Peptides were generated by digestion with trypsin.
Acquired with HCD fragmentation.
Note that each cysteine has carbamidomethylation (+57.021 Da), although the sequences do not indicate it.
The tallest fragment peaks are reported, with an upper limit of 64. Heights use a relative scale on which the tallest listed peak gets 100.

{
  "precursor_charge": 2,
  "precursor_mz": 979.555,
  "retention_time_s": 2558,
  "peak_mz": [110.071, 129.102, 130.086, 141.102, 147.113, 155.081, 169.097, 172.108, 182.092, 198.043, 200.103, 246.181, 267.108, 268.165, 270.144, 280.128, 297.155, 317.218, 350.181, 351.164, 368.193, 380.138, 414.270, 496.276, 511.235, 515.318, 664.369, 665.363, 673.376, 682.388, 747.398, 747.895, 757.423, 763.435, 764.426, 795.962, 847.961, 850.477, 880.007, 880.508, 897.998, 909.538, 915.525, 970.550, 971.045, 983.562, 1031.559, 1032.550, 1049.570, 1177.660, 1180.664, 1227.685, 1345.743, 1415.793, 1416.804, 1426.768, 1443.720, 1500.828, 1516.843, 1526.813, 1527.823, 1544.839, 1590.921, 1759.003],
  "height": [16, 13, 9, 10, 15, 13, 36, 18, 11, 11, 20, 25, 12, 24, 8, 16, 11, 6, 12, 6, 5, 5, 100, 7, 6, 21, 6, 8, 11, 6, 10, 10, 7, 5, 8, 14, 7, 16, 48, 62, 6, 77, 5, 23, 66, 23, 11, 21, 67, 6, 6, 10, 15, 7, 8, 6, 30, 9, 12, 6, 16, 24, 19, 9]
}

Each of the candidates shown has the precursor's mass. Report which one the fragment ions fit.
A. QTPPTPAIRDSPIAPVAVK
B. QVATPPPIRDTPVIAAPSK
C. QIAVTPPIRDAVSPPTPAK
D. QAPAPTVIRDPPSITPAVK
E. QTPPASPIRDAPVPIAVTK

D

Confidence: 99%
Ion assignments:
y1-H2O+: 129.102
y1-NH3+: 130.086
internal AP-CO: 141.102
y1+: 147.113
internal AP: 169.097
a2+: 172.108
b2-H2O+: 182.092
b2+: 200.103
y2+: 246.181
internal PAV: 268.165
internal APT: 270.144
b3-NH3+: 280.128
b3+: 297.155
y3+: 317.218
b4-H2O+: 350.181
b4-NH3+: 351.164
b4+: 368.193
y4+: 414.270
internal PPSIT: 496.276
y5+: 515.318
b7+: 665.363
internal PTVIRD: 682.388
y15++: 795.962
b17-H2O++: 847.961
y17++: 880.007
y17++ isotope: 880.508
y9+: 909.538
y18++: 915.525
p-H2O++: 970.550
p-NH3++: 971.045
b10-H2O+: 1031.559
b10-NH3+: 1032.550
b10+: 1049.570
y11+: 1180.664
b14-NH3+: 1426.768
a15+: 1516.843
b15-NH3+: 1527.823
b15+: 1544.839
y15+: 1590.921
y17+: 1759.003